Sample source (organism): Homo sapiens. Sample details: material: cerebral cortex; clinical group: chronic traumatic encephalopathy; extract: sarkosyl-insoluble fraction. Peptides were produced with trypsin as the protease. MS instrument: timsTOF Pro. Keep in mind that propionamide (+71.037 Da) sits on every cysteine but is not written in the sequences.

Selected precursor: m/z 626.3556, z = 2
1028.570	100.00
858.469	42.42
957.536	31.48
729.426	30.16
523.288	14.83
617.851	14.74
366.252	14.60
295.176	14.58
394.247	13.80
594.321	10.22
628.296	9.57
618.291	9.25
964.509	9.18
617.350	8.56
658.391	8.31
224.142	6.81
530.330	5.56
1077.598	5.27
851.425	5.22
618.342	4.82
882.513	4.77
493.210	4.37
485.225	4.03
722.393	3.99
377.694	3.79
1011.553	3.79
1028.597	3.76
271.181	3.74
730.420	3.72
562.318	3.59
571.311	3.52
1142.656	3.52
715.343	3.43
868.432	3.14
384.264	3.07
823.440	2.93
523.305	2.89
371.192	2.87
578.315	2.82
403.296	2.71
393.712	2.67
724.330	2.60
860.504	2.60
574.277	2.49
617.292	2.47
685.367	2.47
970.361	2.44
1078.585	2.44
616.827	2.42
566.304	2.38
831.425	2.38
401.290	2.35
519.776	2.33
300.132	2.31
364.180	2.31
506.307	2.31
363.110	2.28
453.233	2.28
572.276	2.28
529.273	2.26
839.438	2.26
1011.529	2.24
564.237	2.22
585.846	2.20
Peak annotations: nothing assigned
Peptide: no confident match